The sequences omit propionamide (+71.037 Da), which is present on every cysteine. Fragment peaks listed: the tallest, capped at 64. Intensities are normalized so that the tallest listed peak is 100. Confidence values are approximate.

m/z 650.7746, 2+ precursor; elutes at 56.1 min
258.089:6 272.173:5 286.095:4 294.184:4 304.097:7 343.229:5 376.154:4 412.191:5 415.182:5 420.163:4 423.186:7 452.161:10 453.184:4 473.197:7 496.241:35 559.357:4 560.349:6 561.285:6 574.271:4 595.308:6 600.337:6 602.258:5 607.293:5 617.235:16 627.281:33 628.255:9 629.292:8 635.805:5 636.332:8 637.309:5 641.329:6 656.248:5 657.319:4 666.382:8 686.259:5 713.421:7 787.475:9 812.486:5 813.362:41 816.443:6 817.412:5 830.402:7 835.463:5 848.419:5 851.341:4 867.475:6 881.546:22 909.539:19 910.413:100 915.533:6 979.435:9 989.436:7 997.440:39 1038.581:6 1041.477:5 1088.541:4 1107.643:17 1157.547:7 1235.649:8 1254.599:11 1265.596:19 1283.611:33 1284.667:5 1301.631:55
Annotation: y(2) at 294.184, b(2) at 304.097, internal-PWM at 415.182, y(4) at 496.241, y(5) at 627.281, b(5)-H2O at 656.248, y(6) at 813.362, y(7) at 910.413, y(8)-H2O at 979.435, y(8) at 997.440
Candidates, best first:
* ECSPWMSDFK - 99%
Modifications: only the fixed ones; Chemical formula: C57H81N13O18S2; Theoretical neutral mass: 1299.5264 Da; Precursor error: +6.3 ppm; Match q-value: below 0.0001; Protein: DNA-dependent protein kinase catalytic subunit (PRKDC, P78527); Species: Homo sapiens; Order not fixed by the main ion series: E1-C2, S7-D8, F9-K10

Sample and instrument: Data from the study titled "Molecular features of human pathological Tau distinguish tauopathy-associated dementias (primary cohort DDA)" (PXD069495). Species sampled: Homo sapiens. Sample details: material: cerebral cortex; clinical group: chronic traumatic encephalopathy; extract: sarkosyl-insoluble fraction. Proteolysis was carried out with trypsin. Acquired on timsTOF Pro.